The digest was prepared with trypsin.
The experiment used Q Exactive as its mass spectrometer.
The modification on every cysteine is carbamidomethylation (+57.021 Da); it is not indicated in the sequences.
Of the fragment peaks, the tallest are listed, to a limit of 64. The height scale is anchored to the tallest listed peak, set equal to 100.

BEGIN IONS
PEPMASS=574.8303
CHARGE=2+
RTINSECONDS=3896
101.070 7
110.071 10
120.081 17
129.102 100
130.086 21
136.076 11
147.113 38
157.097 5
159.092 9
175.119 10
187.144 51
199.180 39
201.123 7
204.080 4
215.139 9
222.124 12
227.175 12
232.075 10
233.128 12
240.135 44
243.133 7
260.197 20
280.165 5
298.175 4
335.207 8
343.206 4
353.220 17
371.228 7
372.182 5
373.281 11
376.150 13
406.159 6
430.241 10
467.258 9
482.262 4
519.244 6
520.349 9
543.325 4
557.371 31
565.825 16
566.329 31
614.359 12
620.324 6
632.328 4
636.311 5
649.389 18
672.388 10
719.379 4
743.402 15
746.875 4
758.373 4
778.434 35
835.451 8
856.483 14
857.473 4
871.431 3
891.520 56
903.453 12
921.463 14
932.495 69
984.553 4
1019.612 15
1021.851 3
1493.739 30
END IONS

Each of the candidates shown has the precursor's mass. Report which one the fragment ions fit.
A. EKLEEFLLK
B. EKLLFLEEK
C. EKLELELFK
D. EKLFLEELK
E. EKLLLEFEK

It is A, EKLEEFLLK.

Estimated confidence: 99%
Peak identities: 120.08 immonium F | 129.10 y1-H2O | 130.09 y1-NH3 | 147.11 y1 | 240.14 b2-H2O | 260.20 y2 | 353.22 b3-H2O | 371.23 b3 | 373.28 y3 | 406.16 int EEF | 482.26 b4-H2O | 519.24 int LEEF | 520.35 y4 | 565.83 p-H2O++ | 649.39 y5 | 758.37 b6-H2O | 778.43 y6 | 891.52 y7 | 1019.61 y8